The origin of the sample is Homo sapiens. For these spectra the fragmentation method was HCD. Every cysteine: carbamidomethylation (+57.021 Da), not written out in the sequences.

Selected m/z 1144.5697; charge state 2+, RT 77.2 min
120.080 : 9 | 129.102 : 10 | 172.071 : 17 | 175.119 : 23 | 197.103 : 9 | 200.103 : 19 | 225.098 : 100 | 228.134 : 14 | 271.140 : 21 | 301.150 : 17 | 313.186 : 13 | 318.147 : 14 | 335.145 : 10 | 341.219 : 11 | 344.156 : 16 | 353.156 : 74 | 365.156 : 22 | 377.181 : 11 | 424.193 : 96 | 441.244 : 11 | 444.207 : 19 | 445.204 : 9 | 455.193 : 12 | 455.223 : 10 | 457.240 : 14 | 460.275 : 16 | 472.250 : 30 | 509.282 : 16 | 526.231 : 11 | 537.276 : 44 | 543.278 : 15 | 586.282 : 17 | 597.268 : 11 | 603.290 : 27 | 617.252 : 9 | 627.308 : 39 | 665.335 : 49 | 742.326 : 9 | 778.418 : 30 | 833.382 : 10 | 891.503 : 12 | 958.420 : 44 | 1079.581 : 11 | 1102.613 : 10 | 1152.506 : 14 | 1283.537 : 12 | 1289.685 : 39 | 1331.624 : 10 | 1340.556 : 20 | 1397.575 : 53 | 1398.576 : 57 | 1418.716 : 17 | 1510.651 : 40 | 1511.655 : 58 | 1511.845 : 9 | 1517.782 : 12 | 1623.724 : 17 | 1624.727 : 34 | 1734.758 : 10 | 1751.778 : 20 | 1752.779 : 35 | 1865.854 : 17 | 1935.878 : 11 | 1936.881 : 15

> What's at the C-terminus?
Arginine (R)

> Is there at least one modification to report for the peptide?
Nope.

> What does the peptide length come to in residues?
A total of 21 residues.

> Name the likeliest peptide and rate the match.
SHQAIQILGGMGYVTEMPAER, 99%

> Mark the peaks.
- y1, 175.119
- y4, 472.250
- y5, 603.290
- y7, 833.382
- b2, 225.098
- b3, 353.156
- b4, 424.193
- b5, 537.276
- b6, 665.335
- b7, 778.418
- b8, 891.503
- y4-NH3, 455.223
- b3-H2O, 335.145
- a2, 197.103
- a5, 509.282
- int LGG, 228.134
- int QAI, 313.186
- int ILGG, 341.219
- int QAIQ, 441.244

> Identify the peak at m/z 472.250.
The peak at m/z 472.250 is assigned to y4, which represents the last 4 residues (PAER), charge 1+.

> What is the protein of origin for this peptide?
Short-chain specific acyl-CoA dehydrogenase, mitochondrial (ACADS, P16219), residues 360 to 380.